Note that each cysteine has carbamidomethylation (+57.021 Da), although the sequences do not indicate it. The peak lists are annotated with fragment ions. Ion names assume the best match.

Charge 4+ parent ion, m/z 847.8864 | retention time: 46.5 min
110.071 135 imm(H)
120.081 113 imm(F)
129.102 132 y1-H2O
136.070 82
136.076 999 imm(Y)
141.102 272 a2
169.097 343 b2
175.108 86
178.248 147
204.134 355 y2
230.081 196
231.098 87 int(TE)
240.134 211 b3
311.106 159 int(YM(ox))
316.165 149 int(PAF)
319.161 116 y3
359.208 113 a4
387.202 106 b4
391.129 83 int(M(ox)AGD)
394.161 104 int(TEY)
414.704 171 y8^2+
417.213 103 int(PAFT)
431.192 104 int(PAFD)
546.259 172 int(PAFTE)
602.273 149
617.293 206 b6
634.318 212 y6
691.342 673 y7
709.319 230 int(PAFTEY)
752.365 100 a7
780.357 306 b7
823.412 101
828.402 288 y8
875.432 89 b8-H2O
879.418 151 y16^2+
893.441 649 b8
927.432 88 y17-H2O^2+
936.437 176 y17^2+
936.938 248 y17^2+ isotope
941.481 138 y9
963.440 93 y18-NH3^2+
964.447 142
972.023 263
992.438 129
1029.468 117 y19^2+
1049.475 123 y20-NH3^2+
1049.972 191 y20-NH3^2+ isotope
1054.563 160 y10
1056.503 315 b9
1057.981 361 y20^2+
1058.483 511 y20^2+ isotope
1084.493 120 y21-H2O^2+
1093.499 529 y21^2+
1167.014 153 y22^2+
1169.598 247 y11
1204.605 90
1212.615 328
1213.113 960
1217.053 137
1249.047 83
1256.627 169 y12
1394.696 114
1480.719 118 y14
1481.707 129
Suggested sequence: APAFTEYLYM(ox)AGDANSW(kyn)SHSDILHGPAFDGK (85%)
Modifications: oxidation on M10 and oxidation to kynurenine on W17; Molecular formula: C152H214N38O49S; Backbone bonds with an ion: 22 of 30; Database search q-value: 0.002

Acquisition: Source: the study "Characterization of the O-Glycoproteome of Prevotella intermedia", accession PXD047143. Organism(s): Prevotella intermedia ATCC 25611 = DSM 20706. Experimental condition: strain: ATCC 25611. The protein sample was treated with trypsin for digestion. Spectra were acquired on Orbitrap Fusion Lumos.